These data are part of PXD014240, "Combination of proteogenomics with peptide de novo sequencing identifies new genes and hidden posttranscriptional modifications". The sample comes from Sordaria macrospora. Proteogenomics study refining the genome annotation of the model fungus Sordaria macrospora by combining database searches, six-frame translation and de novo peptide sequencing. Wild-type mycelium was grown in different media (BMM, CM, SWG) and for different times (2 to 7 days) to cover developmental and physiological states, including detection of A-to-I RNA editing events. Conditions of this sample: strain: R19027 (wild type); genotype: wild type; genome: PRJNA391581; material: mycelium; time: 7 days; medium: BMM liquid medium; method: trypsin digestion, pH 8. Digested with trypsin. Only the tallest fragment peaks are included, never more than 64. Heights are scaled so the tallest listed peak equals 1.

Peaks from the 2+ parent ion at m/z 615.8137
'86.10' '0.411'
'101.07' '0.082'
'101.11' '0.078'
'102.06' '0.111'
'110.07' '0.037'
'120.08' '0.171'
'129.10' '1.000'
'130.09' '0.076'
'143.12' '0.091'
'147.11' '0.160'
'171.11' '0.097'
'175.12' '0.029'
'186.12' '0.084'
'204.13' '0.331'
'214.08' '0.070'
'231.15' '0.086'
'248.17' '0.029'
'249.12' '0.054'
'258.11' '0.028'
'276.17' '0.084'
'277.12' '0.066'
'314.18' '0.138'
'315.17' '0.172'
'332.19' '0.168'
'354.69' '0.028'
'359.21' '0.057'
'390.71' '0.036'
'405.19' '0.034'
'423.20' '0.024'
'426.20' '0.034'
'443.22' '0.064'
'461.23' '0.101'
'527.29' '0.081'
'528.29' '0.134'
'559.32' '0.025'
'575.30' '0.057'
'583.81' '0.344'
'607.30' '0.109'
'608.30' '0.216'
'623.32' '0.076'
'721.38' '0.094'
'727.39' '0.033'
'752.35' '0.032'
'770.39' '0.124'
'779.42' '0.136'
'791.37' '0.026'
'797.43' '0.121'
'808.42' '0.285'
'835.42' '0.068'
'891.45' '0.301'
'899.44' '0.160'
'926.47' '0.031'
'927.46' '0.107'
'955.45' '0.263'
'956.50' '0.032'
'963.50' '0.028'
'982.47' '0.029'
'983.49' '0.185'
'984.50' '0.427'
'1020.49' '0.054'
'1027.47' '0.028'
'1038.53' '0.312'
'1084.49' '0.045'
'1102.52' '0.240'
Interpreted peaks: 147.11 (y1), 204.13 (y2), 332.19 (y3), 461.23 (y4), 608.30 (y5), 721.38 (y6), 808.42 (y7), 955.45 (y8), 1102.52 (y9), 276.17 (b2), 423.20 (b3), 623.32 (b5), 770.39 (b6), 899.44 (b7), 1027.47 (b8), 1084.49 (b9), 129.10 (y1-H2O), 130.09 (y1-NH3), 186.12 (y2-H2O), 314.18 (y3-H2O), 315.17 (y3-NH3), 443.22 (y4-H2O), 891.45 (y8-CH4SO), 1038.53 (y9-CH4SO), 359.21 (b3-CH4SO), 405.19 (b3-H2O), 101.11 (a1), 248.17 (a2), 583.81 (parent-CH4SO++), 607.30 (parent-NH3++), 249.12 (int FE-CO), 258.11 (int EQ), 277.12 (int FE), 86.10 (immonium L/I), 101.07 (immonium Q), 102.06 (immonium E), 120.08 (immonium F)
Interpretation: KFM(ox)SLFEQGK
Match probability: 99%
Close rivals: none
Theoretical neutral mass: 1229.6114 Da; Intensity explained: 74%; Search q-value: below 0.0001; Source protein: Glutamine synthetase (SMACR_07837, A0A8S8ZSJ5); Position in protein: 475-484; Organism: Sordaria macrospora; Order not shown by the fragments: none